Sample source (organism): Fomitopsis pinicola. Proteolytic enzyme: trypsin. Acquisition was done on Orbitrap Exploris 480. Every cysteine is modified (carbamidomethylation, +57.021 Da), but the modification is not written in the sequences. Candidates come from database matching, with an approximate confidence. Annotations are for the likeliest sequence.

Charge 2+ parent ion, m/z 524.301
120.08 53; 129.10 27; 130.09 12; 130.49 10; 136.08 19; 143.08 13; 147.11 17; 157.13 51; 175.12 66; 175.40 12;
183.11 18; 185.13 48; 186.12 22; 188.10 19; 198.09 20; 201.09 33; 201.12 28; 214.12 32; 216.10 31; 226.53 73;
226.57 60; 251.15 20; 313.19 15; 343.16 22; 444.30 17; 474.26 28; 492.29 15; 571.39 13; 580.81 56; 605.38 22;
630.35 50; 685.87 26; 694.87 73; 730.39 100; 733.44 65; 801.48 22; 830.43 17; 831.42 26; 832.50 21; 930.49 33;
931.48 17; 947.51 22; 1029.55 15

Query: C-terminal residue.
R = arginine.

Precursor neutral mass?
The calculation (m/z − 1.00728) × 2 returns 1046.587 Da.

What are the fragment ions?
- y1, 175.12
- y4, 492.29
- y5, 605.38
- y6, 733.44
- b2, 216.10
- b2-H2O, 198.09
- a2, 188.10
- immonium F, 120.08

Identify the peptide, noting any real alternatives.
NTVQLFGLR
Estimated probability: 99%

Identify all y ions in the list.
y1, y4, y5 and y6.